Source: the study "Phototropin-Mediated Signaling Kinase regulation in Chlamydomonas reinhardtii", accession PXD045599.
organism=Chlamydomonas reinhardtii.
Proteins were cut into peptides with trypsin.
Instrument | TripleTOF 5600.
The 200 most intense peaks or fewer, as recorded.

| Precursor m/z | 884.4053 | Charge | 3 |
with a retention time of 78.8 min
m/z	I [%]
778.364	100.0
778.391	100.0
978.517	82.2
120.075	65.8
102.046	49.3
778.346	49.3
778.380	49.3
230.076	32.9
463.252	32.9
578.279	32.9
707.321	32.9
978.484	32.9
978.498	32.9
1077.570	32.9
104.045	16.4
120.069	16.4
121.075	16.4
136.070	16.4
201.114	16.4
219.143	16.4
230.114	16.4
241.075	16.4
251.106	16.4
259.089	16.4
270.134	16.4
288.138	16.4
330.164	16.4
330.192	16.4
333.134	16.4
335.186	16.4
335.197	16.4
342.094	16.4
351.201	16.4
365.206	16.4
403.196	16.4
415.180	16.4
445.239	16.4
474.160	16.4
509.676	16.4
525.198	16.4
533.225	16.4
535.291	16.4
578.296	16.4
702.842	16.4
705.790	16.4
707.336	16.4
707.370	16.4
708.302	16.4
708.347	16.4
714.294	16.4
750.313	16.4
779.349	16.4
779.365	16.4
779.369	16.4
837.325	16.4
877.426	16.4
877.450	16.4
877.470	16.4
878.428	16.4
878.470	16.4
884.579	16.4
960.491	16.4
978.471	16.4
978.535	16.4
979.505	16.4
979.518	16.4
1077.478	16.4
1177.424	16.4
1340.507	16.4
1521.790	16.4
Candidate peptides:
1. NDDEDAKEEMYSFVTVAEDQSTK - 0.90
Elemental formula: C110H167N27O47S; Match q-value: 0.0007; Neutral mass: 2650.194 Da; Residues whose order the peaks leave open: N1-D2, D3-M10, S12-V14, S21-K23
Annotation: 230.076: b2, 335.197: y3, 415.180: VAED internal, 445.239: y4-H2O, 463.252: y4, 578.279: y5, 707.321: y6, 778.364: y7, 837.325: b14++, 877.426: y8, 878.428: y8 13C, 978.471: y9, 1177.424: b10, 1340.507: b11